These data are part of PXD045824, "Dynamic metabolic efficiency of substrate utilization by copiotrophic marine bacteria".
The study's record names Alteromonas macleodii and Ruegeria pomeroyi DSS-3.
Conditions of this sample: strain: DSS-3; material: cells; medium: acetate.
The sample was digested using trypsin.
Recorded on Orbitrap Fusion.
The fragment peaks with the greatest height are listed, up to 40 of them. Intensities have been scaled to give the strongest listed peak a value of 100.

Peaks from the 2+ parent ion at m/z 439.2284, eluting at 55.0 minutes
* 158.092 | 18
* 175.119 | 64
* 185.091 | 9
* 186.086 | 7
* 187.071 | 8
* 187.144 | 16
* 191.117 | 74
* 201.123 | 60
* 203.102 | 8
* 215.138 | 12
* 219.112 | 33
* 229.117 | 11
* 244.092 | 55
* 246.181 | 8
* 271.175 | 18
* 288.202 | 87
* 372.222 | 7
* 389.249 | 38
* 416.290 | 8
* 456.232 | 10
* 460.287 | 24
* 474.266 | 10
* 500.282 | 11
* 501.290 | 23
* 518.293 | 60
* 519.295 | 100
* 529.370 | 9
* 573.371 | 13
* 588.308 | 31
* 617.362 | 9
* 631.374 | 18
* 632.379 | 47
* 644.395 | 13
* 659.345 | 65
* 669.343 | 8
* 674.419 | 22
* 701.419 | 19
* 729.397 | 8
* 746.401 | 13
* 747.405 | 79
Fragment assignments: 175.119 y1 | 288.202 y2 | 474.266 y4 | 588.308 y5 | 659.345 y6 | 219.112 b2 | 158.092 y1-NH3 | 271.175 y2-NH3 | 191.117 a2
Top candidate: AFANADLR
Confidence: very strong, 99%
Competing matches: none
Modified residues: none
Molecular formula: C38H60N12O12
Matched intensity: 35%
Backbone bonds with an ion: 5 of 7
Source protein: Antifreeze glycopeptide polyprotein (SPO1633, Q5LSY1)
Protein positions: 266-273
Organism: Ruegeria pomeroyi
Neutral mass: 876.442 Da
Order not fixed by the main ion series: A1-F2, A5-D6
Probable co-eluting peptide: GADIETLR/2 at m/z 437.73, with 244.092 b3 | 389.249 y3 | 518.293 y4 | 631.374 y5 | 746.401 y6